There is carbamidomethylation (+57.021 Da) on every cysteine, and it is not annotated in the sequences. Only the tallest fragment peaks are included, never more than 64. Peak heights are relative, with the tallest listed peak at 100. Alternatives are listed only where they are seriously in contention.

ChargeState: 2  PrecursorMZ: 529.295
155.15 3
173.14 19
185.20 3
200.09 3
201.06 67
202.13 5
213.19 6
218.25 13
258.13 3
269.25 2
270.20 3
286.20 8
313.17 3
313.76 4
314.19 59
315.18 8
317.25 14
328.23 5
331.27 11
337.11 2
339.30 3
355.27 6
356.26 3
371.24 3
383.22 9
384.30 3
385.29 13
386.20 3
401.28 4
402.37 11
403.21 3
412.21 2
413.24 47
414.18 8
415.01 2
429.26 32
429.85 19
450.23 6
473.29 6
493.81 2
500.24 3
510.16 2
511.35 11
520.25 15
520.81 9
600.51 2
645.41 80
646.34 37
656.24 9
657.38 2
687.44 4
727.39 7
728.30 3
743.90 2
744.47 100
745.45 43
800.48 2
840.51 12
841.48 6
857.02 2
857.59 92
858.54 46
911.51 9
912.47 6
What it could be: {"LSLSSPAPSAK": "99%"}
Modifications: none | Formula: C46H80N12O16 | Calculated monoisotopic mass: 1056.5815 Da | Bond coverage: 7 of 10 | Protein's organism: Prymnesium parvum | Precursor neutral mass: 1056.575 Da | Stretches of unproven order: L1-S2, S5-P6, P8-S9
Interpreted peaks: 173.14 a2 | 201.06 b2 | 218.25 y2 | 286.20 a3 | 314.19 b3 | 383.22 b4-H2O | 385.29 y4-NH3 | 386.20 y4-NH3 isotope | 401.28 b4 | 402.37 y4 | 403.21 y4 isotope | 429.26 y9^2 | 473.29 y5 | 520.25 precursor-H2O^2 | 656.24 b7 | 727.39 y8-NH3 | 728.30 y8-NH3 isotope | 744.47 y8 | 745.45 y8 isotope | 840.51 b9 | 841.48 b9 isotope | 857.59 y9 | 858.54 y9 isotope | 911.51 b10 | 912.47 b10 isotope

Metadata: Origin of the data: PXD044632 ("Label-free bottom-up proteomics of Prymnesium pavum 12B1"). This one is from Prymnesium parvum. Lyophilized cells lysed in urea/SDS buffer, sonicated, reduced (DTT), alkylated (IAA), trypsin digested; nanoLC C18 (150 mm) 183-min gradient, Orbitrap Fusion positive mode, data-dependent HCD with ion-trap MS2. Conditions of this sample: strain: 12B1; material: lyophilized cell pellet; extract: tryptic peptides (urea/SDS lysate). The peptides come from proteins digested with trypsin. Acquisition: CID on Orbitrap Fusion. Expect fragment mass errors of up to 0.5 m/z.